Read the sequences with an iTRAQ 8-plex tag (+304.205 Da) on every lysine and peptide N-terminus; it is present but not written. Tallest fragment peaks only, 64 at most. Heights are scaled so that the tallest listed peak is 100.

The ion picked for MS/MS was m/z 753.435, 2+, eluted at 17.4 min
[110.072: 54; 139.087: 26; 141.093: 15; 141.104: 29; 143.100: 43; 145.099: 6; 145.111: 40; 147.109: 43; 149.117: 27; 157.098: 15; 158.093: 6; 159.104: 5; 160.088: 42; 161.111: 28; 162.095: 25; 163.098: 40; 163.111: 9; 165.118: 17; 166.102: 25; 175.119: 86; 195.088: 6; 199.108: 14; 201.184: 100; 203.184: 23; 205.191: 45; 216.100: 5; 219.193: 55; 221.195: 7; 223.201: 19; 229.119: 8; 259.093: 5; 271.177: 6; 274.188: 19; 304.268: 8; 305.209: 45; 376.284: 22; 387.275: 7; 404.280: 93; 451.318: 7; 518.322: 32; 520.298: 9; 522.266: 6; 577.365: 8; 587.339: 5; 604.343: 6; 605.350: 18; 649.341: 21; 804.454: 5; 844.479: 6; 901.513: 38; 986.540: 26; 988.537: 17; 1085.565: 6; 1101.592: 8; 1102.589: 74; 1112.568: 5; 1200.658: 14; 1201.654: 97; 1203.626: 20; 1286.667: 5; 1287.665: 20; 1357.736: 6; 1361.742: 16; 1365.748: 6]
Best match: VNSPTVNTTLR, probability 99%
Bonds covered: 6 of 10 | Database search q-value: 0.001 | Protein's organism: Acanthochromis polyacanthus | Stretches of unproven order: T5-V6, N7-L10
Assignments: 158.09 (y1-NH3) | 175.12 (y1) | 271.18 (y2-NH3) | 376.28 (a1) | 404.28 (b1) | 518.32 (b2) | 577.37 (a3) | 587.34 (b3-H2O) | 604.34 (y5) | 605.35 (b3) | 804.45 (y7) | 901.51 (y8) | 988.54 (y9) | 1085.57 (y10-NH3) | 1102.59 (y10) | 1200.66 (b9-H2O) | 1201.65 (b9-NH3)

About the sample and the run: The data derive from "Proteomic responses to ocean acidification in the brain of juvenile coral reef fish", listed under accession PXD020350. The sample was taken from Acanthochromis polyacanthus. Sample details: material: whole brain; time: juvenile, 5 weeks old; extract: protein, tryptic peptides, SCX fractionated; mixed channels: control and elevated CO2 (short-term, long-term, inter-generational) for sensitive and tolerant parental phenotypes. The enzyme used for digestion was trypsin. Data were collected on Q Exactive HF.